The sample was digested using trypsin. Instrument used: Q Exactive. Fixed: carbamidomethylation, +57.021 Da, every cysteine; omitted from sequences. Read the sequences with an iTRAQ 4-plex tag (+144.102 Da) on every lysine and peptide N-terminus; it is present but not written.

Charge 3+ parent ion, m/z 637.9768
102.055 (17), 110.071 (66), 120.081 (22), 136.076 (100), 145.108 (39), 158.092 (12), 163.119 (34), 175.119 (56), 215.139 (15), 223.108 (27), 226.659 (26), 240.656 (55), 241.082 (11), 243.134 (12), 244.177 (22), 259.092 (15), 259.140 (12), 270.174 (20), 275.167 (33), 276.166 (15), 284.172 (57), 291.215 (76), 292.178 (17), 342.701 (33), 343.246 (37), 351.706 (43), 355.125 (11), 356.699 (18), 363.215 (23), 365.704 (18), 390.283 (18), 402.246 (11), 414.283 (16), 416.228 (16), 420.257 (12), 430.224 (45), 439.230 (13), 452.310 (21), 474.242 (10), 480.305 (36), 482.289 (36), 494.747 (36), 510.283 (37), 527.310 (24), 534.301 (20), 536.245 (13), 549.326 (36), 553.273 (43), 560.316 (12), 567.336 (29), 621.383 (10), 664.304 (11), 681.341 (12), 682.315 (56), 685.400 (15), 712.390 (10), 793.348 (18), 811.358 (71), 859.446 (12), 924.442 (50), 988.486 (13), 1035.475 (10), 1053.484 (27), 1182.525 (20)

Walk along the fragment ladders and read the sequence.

The 3+ precursor at m/z 637.9768 corresponds to a neutral mass of 1910.909 Da.

y series, C-terminal end first, starting from the mass of water plus a proton (19.018):
y1 175.119: +156.101 = R
y2 276.166: +101.047 = T
y3 439.230: +163.064 = Y
y4 553.273: +114.043 = N
y5 682.315: +129.042 = E
y6 811.358: +129.043 = E
y7 924.442: +113.084 = L/I
y8 1053.484: +129.042 = E
y9 1182.525: +129.041 = E
The gap from the last y ion to the whole peptide (MH+) is 729.39, which corresponds to a gap, not read here

Reading from the N-terminal end, the b series starts at a proton (1.007):
b1 244.177: +243.170 = V with the terminal +144.10
b2 343.246: +99.069 = V
b3 480.305: +137.059 = H
b4 567.336: +87.031 = S
b6 859.446: +292.110 = a gap that may be E + Y (this step gives no order)
b7 988.486: +129.040 = E

Joining the ladders at b 567.336 and y 1182.525: 163.06 = Y

Record: peptide VVHSYEELEENYTR, matched; mass 1910.913 Da, calculated. Telling L from I takes more than these masses.

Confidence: 99%
Assignments: y1 (175.12) | y2 (276.17) | y3 (439.23) | y4 (553.27) | y5 (682.32) | y6 (811.36) | y7 (924.44) | y8 (1053.48) | y9 (1182.53) | b1 (244.18) | b2 (343.25) | b3 (480.31) | b3^2 (240.66) | b4 (567.34) | b4^2 (284.17) | b5^2 (365.70) | b6 (859.45) | b6^2 (430.22) | b7 (988.49) | b7^2 (494.75) | y1-NH3 (158.09) | y2-NH3 (259.14) | y4-NH3 (536.25) | y5-H2O (664.30) | y6-H2O (793.35) | y8-H2O (1035.48) | b4-H2O (549.33) | b4-H2O^2 (275.17) | b5-H2O (712.39) | b5-H2O^2 (356.70) | a3 (452.31) | int. EL-CO (215.14) | int. EE-H2O (241.08) | int. EL (243.13) | int. EE (259.09) | immonium E (102.06) | immonium H (110.07) | immonium Y (136.08) | whole tag (145.11)